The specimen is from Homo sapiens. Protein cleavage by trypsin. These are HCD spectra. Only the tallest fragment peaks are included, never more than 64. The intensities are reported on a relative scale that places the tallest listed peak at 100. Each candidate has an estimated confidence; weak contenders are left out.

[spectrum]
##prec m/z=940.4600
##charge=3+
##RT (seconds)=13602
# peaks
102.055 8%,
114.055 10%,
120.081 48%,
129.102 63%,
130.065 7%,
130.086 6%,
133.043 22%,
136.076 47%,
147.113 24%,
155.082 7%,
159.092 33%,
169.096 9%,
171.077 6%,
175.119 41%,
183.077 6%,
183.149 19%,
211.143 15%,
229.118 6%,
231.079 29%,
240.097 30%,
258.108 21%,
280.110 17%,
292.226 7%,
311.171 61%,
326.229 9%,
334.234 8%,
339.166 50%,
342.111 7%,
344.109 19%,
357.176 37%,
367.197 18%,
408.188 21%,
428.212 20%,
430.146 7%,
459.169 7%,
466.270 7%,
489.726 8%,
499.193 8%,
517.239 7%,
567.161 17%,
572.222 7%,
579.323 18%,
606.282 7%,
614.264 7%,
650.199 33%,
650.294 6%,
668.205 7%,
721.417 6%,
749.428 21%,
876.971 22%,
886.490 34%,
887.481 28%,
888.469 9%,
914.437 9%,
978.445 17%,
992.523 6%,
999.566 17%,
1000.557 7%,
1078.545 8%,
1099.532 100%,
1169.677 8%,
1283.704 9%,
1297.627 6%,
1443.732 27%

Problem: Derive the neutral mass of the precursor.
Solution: 2818.358 Da, obtained as 3 × (m/z − 1.00728).

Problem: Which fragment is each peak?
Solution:
y1	175.119
y5	579.323
y7	749.428
y8	886.490
y9	999.566
y11	1169.677
y12	1283.704
y13	1443.732
y16(2+)	876.971
y19(2+)	992.523
y21(2+)	1078.545
b3	258.108
b4	357.176
b2-H2O	183.077
b3-H2O	240.097
b4-H2O	339.166
b5-H2O	499.193
a1	102.055
Imm-F	120.081
Imm-C(cam)	133.043

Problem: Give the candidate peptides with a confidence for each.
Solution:
1. Q(deam)AGVC(cam)FGDSGSPLVC(cam)NGLIHGIASFVR | 0.99

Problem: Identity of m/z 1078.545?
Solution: The peak at m/z 1078.545 is assigned to y21(2+), which represents the last 21 residues (GDSGSPLVCNGLIHGIASFVR), charge 2+.

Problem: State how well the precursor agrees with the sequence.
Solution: Error in ppm: +1.8 (calculated m/z 940.4583).

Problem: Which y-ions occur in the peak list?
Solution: y1, y5, y7, y8, y9, y11, y12, y13, y16, y19 and y21.

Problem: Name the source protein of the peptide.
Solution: Neutrophil elastase (ELANE, P08246), residues 194 to 220.